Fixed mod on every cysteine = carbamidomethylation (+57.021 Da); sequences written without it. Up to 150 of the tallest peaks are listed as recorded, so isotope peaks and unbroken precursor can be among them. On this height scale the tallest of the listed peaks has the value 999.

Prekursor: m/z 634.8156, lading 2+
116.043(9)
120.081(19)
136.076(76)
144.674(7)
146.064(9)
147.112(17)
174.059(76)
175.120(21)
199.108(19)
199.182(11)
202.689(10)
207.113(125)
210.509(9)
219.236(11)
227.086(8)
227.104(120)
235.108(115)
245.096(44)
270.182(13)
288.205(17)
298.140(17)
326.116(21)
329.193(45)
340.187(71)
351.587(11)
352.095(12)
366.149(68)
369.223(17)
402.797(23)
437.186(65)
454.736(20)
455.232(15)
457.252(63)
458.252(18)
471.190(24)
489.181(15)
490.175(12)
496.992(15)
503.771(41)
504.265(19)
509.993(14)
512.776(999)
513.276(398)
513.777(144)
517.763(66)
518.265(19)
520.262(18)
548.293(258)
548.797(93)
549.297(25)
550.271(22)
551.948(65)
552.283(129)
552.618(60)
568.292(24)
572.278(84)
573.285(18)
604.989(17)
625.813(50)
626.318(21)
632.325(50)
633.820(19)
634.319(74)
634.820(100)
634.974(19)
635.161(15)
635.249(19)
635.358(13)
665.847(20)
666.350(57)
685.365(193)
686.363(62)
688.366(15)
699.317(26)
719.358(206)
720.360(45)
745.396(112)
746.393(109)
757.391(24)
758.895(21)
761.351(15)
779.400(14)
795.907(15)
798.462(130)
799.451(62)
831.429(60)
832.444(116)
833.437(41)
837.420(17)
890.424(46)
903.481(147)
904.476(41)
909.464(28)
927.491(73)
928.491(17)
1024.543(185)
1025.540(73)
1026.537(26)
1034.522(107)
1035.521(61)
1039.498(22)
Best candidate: (+42.01)-MAPEIIDQGPR
Probability: 90%
Mods: acetylation on the N-terminus; Error: -5.1 ppm; Intensity explained: 54%; Backbone bonds with an ion: 9 of 10; Observed mass: 1267.617 Da; Order taken from the database: G9-P10
Ion assignments: a1 (146.064) | b1 (174.059) | y1 (175.120) | internal-PE-CO (199.108) | b2-H2O (227.086) | internal-PE (227.104) | b2 (245.096) | internal-APE (298.140) | y3 (329.193) | internal-PEI (340.187) | y4 (457.252) | y4 13C (458.252) | b4 (471.190) | y9-H2O(2+) (503.771) | y9-NH3(2+) (504.265) | y9(2+) (512.776) | y9(2+) 13C (513.276) | y9(2+) 13C2 (513.777) | y10(2+) (548.293) | y10(2+) 13C (548.797) | y10(2+) 13C2 (549.297) | y5 (572.278) | y5 13C (573.285) | precursor-H2O(2+) (625.813) | precursor-H2O(2+) 13C (626.318) | precursor(2+) (634.820) | y6 (685.365) | y6 13C (686.363) | y8 (927.491) | y8 13C (928.491) | y9 (1024.543) | y9 13C (1025.540) | y9 13C2 (1026.537)

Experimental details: Material from Homo sapiens was analysed. Which fragmentation method? HCD.